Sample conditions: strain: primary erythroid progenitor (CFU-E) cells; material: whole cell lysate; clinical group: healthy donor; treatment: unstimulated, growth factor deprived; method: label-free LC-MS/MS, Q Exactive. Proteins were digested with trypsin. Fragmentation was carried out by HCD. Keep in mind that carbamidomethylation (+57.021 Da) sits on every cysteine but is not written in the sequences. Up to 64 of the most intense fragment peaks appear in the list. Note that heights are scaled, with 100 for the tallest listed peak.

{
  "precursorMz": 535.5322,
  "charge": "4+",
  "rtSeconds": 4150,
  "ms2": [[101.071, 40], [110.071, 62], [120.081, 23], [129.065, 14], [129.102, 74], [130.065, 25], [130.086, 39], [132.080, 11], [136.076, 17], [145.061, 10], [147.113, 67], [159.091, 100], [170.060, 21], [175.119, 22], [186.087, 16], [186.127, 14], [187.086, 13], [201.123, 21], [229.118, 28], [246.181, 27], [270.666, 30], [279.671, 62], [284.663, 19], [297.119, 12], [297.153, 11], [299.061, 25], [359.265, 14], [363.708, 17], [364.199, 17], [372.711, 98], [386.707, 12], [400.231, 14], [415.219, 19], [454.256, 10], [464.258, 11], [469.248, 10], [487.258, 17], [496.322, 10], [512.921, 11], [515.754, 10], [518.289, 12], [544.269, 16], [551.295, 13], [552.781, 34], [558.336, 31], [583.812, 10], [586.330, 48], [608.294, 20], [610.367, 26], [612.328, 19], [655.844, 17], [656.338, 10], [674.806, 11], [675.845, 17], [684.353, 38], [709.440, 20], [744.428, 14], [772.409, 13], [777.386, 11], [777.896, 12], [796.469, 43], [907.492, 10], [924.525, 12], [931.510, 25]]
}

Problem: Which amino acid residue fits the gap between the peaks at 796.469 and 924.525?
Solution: The step is 128.056; glutamine (Q) has residue mass 128.059 and matches it.

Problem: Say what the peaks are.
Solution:
- 147.113: y1 +K
- 246.181: y2 +V
- 359.265: y3 +L
- 496.322: y4 +H
- 610.367: y5 +N
- 709.440: y6 +V
- 796.469: y7 +S
- 924.525: y8 +Q
- 583.812: y11++ +GGQ
- 612.328: y12++ +G
- 655.844: y13++ +S
- 684.353: y14++ +G
- 777.386: y15++ +W
- 400.231: b3 +RKD
- 487.258: b4 +S
- 586.330: b5 +V
- 772.409: b6 +W
- 386.707: b6++
- 415.219: b7++ +G
- 515.754: b10++ +SGG
- 544.269: b11++ +G
- 608.294: b12++ +Q
- 129.102: y1-H2O
- 130.086: y1-NH3
- 907.492: y8-NH3
- 454.256: y8-NH3++
- 518.289: y9-NH3++
- 675.845: y14-NH3++
- 469.248: b4-H2O
- 284.663: b5-H2O++
- 558.336: a5
- 145.061: int GS
- 186.087: int GQ
- 464.258: int VNHL
- 101.071: imm Q
- 110.071: imm H
- 159.091: imm W

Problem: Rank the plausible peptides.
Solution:
1. RKDSVWGSGGGQQSVNHLVK, very high, 99%

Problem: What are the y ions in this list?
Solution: y1, y2, y3, y4, y5, y6, y7, y8, y11, y12, y13, y14 and y15.

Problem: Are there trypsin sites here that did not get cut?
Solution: The enzyme failed to cut after R1 and K2, giving a count of 2.

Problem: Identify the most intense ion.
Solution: The ion imm W accounts for m/z 159.091: the immonium ion of tryptophan.

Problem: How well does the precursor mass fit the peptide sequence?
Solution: m/z (calc) = 535.5318; error = +0.7 ppm.